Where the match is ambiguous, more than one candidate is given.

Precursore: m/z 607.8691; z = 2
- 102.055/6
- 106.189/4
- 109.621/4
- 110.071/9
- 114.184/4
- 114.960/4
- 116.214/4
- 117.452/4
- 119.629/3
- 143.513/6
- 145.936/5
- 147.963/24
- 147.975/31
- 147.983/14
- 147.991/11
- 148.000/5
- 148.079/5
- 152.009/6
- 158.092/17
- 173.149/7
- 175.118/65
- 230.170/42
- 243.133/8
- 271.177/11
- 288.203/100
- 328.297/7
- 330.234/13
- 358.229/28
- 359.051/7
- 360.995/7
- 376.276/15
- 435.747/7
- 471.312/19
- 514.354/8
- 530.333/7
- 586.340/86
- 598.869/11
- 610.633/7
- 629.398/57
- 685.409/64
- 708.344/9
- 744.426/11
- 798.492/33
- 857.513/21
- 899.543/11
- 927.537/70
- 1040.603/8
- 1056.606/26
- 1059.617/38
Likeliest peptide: [TMT6plex]-QLDVLELR
Reliability: almost certain
PTMs: a TMT 6/10/11-plex tag on the N-terminus
Molecular formula: C51[13C]4H96N13[15N]O16
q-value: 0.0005
Protein: MICAL like 2 (MICALL2, A0A8C0MGF3)
Protein positions: 790-797
Protein's organism: Canis lupus
Precursor neutral mass: 1213.724 Da
Order not fixed by the main ion series: none
Annotated peaks: 102.055 Imm-E; 158.092 y1-NH3; 175.118 y1; 230.170 whole tag; 243.133 internal LE; 271.177 y2-NH3; 288.203 y2; 330.234 a1; 358.229 b1; 471.312 b2; 530.333 y4; 586.340 b3; 598.869 precursor-H2O^2+; 629.398 y5; 685.409 b4; 744.426 y6; 798.492 b5; 857.513 y7; 899.543 a6; 927.537 b6

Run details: The sample was prepared from Canis lupus familiaris. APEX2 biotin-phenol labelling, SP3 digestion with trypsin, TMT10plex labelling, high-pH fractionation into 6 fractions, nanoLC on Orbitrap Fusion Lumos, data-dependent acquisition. Recorded for this sample: strain: MDCK-II. The digest was prepared with trypsin. Source instrument: Orbitrap Fusion Lumos.